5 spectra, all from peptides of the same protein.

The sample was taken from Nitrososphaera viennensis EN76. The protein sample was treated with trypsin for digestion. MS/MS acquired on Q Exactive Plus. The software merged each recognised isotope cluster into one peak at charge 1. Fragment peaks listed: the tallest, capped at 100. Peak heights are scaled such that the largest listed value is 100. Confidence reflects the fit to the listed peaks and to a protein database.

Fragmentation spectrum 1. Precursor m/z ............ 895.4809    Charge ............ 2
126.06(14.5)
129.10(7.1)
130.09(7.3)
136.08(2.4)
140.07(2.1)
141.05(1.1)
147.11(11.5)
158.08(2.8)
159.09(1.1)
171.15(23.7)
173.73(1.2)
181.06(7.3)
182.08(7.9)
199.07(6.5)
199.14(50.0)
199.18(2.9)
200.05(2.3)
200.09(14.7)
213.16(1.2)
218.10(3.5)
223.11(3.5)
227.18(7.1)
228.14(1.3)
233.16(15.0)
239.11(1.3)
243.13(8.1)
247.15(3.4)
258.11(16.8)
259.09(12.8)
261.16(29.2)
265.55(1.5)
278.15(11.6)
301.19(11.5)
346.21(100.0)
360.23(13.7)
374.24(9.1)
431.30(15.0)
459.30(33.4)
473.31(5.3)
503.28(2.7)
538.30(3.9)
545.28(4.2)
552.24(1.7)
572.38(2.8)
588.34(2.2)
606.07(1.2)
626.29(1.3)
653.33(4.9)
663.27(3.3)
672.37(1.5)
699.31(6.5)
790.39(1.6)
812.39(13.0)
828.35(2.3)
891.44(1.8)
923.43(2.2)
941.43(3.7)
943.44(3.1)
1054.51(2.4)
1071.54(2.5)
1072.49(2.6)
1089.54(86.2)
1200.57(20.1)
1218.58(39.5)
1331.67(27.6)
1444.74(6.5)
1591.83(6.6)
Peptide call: VVFLIEPTTHDFIMK (99%)
Annotated peaks: y1-H2O 129.10, y1-NH3 130.09, y1 147.11, a2 171.15, b2 199.14, LI-CO internal 199.18, LI internal 227.18, FL-CO internal 233.16, IE internal 243.13, VF internal 247.15, FL internal 261.16, y2 278.15, b3 346.21, VFL internal 360.23, FLI internal 374.24, a4 431.30, b4 459.30, VFLI internal 473.31, FLIE internal 503.28, y4 538.30, y9++ 545.28, PTTHD internal 552.24, b5 572.38, y5 653.33, PTTHDF internal 699.31, y6 790.39, y7 891.44, y9-H2O 1071.54, y9 1089.54, y10-H2O 1200.57, y10 1218.58, y11 1331.67, y12 1444.74, y13 1591.83

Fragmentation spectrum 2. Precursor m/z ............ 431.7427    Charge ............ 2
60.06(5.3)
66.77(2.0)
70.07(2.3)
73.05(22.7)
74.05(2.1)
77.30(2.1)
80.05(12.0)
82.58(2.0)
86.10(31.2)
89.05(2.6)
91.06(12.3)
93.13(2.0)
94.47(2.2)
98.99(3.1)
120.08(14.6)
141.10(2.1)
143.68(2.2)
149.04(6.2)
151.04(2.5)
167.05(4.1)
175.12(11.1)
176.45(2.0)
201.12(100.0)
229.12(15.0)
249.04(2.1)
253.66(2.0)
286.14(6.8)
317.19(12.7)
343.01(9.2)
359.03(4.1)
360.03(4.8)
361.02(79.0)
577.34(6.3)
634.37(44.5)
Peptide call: DLGFIAAR (98%)
Annotated peaks: L/I immonium 86.10, F immonium 120.08, y1 175.12, a2 201.12, b2 229.12, b3 286.14, y3 317.19, y5 577.34, y6 634.37

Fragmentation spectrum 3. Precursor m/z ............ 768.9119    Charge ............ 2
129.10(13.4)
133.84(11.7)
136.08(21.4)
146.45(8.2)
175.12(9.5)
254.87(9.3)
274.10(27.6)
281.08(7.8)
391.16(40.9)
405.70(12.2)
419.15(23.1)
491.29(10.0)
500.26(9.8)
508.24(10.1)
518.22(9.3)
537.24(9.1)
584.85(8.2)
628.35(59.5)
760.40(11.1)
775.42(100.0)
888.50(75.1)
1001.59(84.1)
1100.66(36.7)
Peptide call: EGSYVLLFHTSRK (99%)
Annotated peaks: y1-H2O 129.10, Y immonium 136.08, b3 274.10, b4-H2O 419.15, y4 491.29, b5-H2O 518.22, y5 628.35, prec-NH3++ 760.40, y6 775.42, y7 888.50, y8 1001.59, y9 1100.66

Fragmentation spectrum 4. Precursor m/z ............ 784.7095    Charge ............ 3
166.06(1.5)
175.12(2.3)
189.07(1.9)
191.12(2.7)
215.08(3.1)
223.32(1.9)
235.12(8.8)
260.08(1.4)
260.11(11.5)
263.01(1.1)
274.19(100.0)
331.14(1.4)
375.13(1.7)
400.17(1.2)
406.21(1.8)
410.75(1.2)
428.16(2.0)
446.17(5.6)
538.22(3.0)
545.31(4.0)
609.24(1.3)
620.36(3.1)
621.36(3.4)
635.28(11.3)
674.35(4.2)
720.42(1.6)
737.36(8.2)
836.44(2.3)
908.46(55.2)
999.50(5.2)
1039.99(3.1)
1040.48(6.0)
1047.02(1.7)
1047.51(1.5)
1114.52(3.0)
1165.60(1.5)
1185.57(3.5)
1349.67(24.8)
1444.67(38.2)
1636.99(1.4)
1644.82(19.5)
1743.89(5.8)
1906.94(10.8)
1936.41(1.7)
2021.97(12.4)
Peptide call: AGMADYVTLNRHDPHEGVDVR (99%)
Annotated peaks: y1 175.12, GM internal 189.07, PH internal 235.12, b3 260.11, y2 274.19, b4 331.14, GMAD internal 375.13, y7++ 406.21, b5-H2O 428.16, b5 446.17, y5 545.31, b6 609.24, PHEGVD internal 635.28, y6 674.35, y8 908.46, b19++ 1039.99, y18++ 1047.02, b13 1444.67, y14 1644.82, y15 1743.89, y16 1906.94, y17 2021.97

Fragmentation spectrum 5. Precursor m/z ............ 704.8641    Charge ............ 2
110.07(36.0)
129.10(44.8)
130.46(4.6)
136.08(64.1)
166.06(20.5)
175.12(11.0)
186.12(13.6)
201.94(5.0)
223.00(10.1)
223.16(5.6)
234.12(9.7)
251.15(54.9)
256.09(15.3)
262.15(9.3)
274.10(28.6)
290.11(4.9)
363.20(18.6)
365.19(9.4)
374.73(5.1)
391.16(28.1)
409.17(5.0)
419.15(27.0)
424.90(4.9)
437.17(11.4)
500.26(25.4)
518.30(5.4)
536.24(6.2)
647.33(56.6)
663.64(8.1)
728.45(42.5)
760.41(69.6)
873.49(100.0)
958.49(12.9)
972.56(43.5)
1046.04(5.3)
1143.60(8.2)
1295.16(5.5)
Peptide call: EGSYVLLFHTSR (99%)
Annotated peaks: H immonium 110.07, Y immonium 136.08, y1 175.12, b3-H2O 256.09, y2 262.15, b3 274.10, y3 363.20, a4 409.17, b4-H2O 419.15, b4 437.17, y4 500.26, b5 536.24, y5 647.33, y6 760.41, y7 873.49, y8 972.56

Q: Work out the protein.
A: Putative tRNA methyltransferase complex GCD14 subunit (NVIE_025600, A0A060HNW9).

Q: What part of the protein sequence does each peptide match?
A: EGSYVLLFHTSR (5-16), EGSYVLLFHTSRK (5-17), VVFLIEPTTHDFIMK (57-71), DLGFIAAR (83-90), AGMADYVTLNRHDPHEGVDVR (143-163).

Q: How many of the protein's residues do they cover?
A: 57 of 277 residues (21%).